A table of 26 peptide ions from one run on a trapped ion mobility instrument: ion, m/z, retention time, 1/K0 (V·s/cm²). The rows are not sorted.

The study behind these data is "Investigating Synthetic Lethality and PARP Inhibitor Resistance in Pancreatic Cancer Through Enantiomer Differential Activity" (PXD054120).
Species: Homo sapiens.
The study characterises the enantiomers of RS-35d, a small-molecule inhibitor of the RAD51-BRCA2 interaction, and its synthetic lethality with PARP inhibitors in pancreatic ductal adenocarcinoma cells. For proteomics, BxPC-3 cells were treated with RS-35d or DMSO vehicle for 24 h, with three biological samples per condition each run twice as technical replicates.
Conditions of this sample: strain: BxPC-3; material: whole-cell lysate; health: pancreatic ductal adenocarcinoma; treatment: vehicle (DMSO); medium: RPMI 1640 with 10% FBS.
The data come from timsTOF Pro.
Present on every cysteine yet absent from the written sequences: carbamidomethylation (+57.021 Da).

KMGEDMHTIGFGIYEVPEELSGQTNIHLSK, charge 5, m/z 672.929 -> 1/K0 0.932, RT 42.5 min
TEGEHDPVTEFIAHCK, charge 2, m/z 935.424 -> 1/K0 1.096, RT 29.4 min
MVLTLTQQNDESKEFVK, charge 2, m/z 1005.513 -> 1/K0 1.159, RT 31.3 min
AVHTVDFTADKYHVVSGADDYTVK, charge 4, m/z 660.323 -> 1/K0 0.896, RT 28.6 min
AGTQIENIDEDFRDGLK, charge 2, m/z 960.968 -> 1/K0 1.133, RT 34.7 min
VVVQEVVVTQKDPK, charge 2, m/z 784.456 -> 1/K0 1.078, RT 21.8 min
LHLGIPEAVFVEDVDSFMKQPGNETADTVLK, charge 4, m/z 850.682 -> 1/K0 0.890, RT 53.7 min
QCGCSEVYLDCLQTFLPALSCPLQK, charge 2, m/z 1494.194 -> 1/K0 1.358, RT 56.9 min
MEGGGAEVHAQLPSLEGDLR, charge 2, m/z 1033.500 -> 1/K0 1.143, RT 33.9 min
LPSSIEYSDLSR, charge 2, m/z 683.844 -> 1/K0 0.959, RT 30.5 min
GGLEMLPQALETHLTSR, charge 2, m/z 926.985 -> 1/K0 1.138, RT 41.8 min
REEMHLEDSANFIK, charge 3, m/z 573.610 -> 1/K0 0.861, RT 26.3 min
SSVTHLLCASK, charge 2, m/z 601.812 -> 1/K0 0.897, RT 20.2 min
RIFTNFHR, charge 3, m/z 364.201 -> 1/K0 0.672, RT 15.5 min
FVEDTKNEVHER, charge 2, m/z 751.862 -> 1/K0 0.988, RT 12.9 min
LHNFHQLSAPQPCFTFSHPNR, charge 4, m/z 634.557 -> 1/K0 0.918, RT 28.1 min
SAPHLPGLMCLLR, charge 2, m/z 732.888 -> 1/K0 0.979, RT 42.2 min
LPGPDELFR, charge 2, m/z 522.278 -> 1/K0 0.822, RT 37.3 min
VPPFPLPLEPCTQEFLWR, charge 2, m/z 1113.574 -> 1/K0 1.212, RT 57.5 min
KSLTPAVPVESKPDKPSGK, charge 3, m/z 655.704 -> 1/K0 0.887, RT 16.2 min
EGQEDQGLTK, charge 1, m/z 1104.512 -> 1/K0 1.412, RT 12.5 min
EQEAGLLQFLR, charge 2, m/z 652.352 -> 1/K0 0.924, RT 45.7 min
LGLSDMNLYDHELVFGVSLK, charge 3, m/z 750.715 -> 1/K0 0.895, RT 50.5 min
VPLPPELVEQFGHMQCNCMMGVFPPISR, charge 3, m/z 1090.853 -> 1/K0 1.035, RT 54.6 min
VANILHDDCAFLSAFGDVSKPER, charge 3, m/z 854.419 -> 1/K0 1.074, RT 43.3 min
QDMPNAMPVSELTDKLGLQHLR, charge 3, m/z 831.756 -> 1/K0 0.912, RT 42.6 min